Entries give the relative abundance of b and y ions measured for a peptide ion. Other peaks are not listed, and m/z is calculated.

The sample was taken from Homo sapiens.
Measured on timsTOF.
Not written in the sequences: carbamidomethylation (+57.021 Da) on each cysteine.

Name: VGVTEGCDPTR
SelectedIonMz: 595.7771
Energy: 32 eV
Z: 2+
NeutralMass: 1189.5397
productMz: [357.213,373.219,488.246,648.277,705.298,818.335,834.341,935.389,1034.457,1091.479]
RelativeIntensity: [34,15,43,29,35,31,23,100,5,25]
ion: ["b4","y3","y4","y5","y6","b8","y7","y8","y9","y10"]

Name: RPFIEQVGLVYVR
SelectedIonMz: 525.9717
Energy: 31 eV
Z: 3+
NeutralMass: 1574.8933
productMz: [401.230,437.251,464.256,514.314,536.319,643.356,649.403,706.425,771.415,805.493,870.483,927.505]
RelativeIntensity: [34,84,41,60,74,44,88,76,69,100,17,22]
ion: ["b3","y3","b8^2","b4","y4","b5","y5","y6","b6","y7","b7","b8"]

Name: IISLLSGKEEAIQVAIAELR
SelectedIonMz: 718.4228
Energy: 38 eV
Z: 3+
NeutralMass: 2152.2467
productMz: [288.203,488.283,540.376,571.327,601.367,672.404,771.472,807.446,899.531,1012.615,1083.652,1141.646]
RelativeIntensity: [37,6,41,72,100,47,43,53,70,47,13,25]
ion: ["y2","y4","b5","b11^2","y5","y6","y7","y15^2","y8","y9","y10","b11"]

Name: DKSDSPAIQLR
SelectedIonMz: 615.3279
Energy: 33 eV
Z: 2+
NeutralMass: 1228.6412
productMz: [244.129,331.161,416.262,446.188,529.346,533.220,600.383,630.273,697.436,701.310,784.468,814.394,899.495,986.527]
RelativeIntensity: [9,14,34,8,21,13,21,13,100,19,24,20,44,25]
ion: ["b2","b3","y3","b4","y4","b5","y5","b6","y6","b7","y7","b8","y8","y9"]

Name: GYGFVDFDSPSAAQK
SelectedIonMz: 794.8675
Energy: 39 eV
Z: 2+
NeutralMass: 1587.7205
productMz: [275.171,278.114,417.246,425.182,504.278,524.250,601.330,688.362,803.389,901.373,950.458,988.405,1065.485,1085.457,1164.553,1368.643]
RelativeIntensity: [41,47,27,70,40,56,54,100,5,41,34,36,35,34,28,6]
ion: ["y2","b3","y4","b4","y5","b5","y6","y7","y8","b8","y9","b9","y10","b10","y11","y13"]

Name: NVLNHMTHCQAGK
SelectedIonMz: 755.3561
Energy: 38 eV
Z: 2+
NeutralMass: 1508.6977
productMz: [214.119,275.171,403.230,441.246,563.261,578.305,700.320,801.367,810.393,932.408,947.452,1107.482,1183.510,1306.578]
RelativeIntensity: [56,65,100,82,75,20,47,97,63,45,36,38,45,26]
ion: ["b2","y3","y4","b4","y5","b5","y6","y7","b7","y8","b8","b9","y10","b11"]

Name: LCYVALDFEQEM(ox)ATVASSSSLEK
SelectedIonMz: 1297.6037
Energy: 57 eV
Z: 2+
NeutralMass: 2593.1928
productMz: [563.304,607.291,720.375,737.368,808.405,1111.513,1483.694]
RelativeIntensity: [99,100,58,41,62,83,84]
ion: ["y5","b5","b6","y7","y8","b9","y14"]

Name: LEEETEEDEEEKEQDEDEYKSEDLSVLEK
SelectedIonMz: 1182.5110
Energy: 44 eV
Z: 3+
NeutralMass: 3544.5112
productMz: [488.308,575.340,602.267,720.367,842.402,1472.633]
RelativeIntensity: [74,100,45,91,84,45]
ion: ["y4","y5","b5","y12^2","y14^2","y24^2"]

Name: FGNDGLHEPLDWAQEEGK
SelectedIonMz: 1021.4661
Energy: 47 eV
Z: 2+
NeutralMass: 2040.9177
productMz: [462.219,604.273,661.315,741.331,847.394,870.374,1172.558,1452.654]
RelativeIntensity: [63,100,27,83,34,74,49,81]
ion: ["y4","b6","y6","b7","y7","b8","y10","b13"]

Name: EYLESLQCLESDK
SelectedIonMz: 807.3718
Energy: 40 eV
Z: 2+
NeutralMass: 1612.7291
productMz: [293.113,349.172,406.197,478.214,535.240,591.298,622.272,735.356,751.329,863.415,879.388,992.472,1079.504,1136.529,1208.546,1321.630,1484.694]
RelativeIntensity: [59,47,21,92,29,78,40,45,53,50,100,58,52,21,50,49,27]
ion: ["b2","y3","b3","y4","b4","y5","b5","b6","y6","b7","y7","y8","y9","b9","y10","y11","y12"]

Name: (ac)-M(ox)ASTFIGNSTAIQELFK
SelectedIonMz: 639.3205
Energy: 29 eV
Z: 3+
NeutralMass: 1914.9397
productMz: [294.181,389.229,424.747,475.271,536.308,604.320,664.366,777.451,848.488,949.535]
RelativeIntensity: [100,42,34,23,24,15,38,36,20,50]
ion: ["y2","y6^2","y7^2","y8^2","y4","y11^2","y5","y6","y7","y8"]